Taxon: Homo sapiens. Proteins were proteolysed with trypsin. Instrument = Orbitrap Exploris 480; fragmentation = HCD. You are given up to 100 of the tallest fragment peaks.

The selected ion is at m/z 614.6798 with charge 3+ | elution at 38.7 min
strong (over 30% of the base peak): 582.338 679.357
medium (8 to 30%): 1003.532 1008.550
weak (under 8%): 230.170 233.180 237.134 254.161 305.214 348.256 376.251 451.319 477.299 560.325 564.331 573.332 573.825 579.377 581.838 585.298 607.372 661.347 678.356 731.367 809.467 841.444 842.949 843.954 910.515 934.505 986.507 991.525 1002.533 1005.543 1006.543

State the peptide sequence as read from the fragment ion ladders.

At charge 3+, a precursor m/z of 614.6798 gives a neutral mass of 1841.018 Da.

With water plus a proton (19.018) as the starting point, the y ladder from the C-terminus reads:
y1 451.319: +432.301 = K(+304.21)
y2 579.377: +128.058 = Q
y4 809.467: +230.090 = a mass that would fit E + T, or M + V
y5 910.515: +101.048 = T
Mass difference, last y ion to MH+: 931.51 = a stretch that the mass alone does not identify

In the b series, reading runs from the N-terminus and begins at a proton (1.007):
b1 376.251: +375.244 = A with the terminal +304.21
b2 477.299: +101.048 = T
b3 564.331: +87.032 = S
b4 679.357: +115.026 = D

Joining the ladders at b 679.357 and y 910.515: 253.16 = a mass that would fit P + R

Together the steps give (tmtpro)-ATSD[gap 253.16]T[gap 230.090]QK(tmtpro), with each open stretch written as its mass.

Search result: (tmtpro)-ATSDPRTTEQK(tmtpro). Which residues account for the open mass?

- PR: calculated 253.154, observed 253.16
- TE: calculated 230.090, observed 230.090
Calculated mass 1841.014 Da; observed 1841.018 Da.

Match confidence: confident
Peak annotations:
254.161,internal PR
305.214,cleaved tag
348.256,a1
376.251,b1
451.319,y1
477.299,b2
564.331,b3
573.332,y7-H2O^2
573.825,y7-NH3^2
579.377,y2
582.338,y7^2
585.298,internal PRTTE
661.347,b4-H2O
679.357,b4
809.467,y4
910.515,y5